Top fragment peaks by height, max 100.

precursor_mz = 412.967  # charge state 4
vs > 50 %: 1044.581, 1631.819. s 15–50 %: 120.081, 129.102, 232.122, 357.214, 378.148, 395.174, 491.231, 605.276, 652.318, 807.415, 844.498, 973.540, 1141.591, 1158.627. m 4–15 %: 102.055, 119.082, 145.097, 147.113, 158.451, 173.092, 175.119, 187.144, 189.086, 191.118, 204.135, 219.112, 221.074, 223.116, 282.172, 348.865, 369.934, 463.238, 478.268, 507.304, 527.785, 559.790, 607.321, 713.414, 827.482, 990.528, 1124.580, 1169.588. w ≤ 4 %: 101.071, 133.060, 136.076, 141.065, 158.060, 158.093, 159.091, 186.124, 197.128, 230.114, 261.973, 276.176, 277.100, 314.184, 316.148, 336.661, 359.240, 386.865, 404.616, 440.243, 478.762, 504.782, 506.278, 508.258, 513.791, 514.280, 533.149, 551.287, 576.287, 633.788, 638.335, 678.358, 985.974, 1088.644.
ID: M(+15.99)FT(-18.01)INAEVRKEQGK - 60%; M(+15.99)FTINAE(-18.01)VRKEQGK - 15%
Neutral mass: 1647.839 Da
What each peak is, assuming the first: 147.113 -> y1, 204.135 -> y2, 844.498 -> y7, 282.172 -> y7+++, 973.540 -> y8, 1044.581 -> y9, 348.865 -> y9+++, 1158.627 -> y10, 378.148 -> b3, 491.231 -> b4, 605.276 -> b5, 129.102 -> y1-H2O, 186.124 -> y2-H2O, 314.184 -> y3-H2O, 827.482 -> y7-NH3, 478.268 -> y8-H2O++, 478.762 -> y8-NH3++, 513.791 -> y9-H2O++, 514.280 -> y9-NH3++, 1141.591 -> y10-NH3, 277.100 -> b2-H2O, 463.238 -> a4, 197.128 -> internal T(-18.01)I, 101.071 -> immonium Q, 102.055 -> immonium E, 120.081 -> immonium F

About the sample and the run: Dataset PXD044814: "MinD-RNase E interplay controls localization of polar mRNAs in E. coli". The sample derives from Escherichia coli. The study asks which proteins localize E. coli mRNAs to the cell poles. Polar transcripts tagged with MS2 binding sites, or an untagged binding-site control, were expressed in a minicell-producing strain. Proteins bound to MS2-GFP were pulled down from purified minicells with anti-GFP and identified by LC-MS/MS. Peptides were produced with trypsin as the protease. The spectra were recorded on Q Exactive Plus. Peaks come from MaxQuant's processed lists, in which most multiply charged fragments are given as 1+.